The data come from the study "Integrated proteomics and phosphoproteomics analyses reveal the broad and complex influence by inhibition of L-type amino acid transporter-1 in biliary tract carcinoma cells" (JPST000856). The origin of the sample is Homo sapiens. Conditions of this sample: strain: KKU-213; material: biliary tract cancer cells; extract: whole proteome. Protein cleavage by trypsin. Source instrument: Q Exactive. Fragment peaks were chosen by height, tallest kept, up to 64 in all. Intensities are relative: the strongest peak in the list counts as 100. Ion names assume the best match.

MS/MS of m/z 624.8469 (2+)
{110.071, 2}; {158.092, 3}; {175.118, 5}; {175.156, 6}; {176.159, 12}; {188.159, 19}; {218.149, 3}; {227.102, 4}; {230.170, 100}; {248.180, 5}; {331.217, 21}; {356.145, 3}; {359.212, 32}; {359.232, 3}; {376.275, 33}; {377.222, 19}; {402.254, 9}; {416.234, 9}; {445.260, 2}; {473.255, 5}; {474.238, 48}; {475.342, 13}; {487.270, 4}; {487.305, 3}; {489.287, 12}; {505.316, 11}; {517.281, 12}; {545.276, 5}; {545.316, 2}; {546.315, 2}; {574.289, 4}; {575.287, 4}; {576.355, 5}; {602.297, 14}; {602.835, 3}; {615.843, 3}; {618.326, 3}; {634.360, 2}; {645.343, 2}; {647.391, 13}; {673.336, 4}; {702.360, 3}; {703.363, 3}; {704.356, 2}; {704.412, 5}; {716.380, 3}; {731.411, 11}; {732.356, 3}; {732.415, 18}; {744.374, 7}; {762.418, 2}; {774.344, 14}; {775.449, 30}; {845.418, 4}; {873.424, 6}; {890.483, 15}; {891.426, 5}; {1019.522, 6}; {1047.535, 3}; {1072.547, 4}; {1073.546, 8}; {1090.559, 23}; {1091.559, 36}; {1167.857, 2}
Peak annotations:
intact tag 230.170
b2 474.238
y1 376.275
b1 359.212
y6 775.449
a1 331.217
y7 890.483
b4 602.297
y4 647.391
a3 517.281
y2 505.316
b6 744.374
y3 576.355
y5 704.412
b3 545.276
b5 673.336
p-H2O^2 615.843
y2-H2O 487.305
a6 716.380
a5 645.343
What it could be: {"(+229.16)-EN(+0.98)AGAAEK(+229.16)": 0.99}
Theoretical neutral mass: 1247.6763 Da
Matched intensity: 54%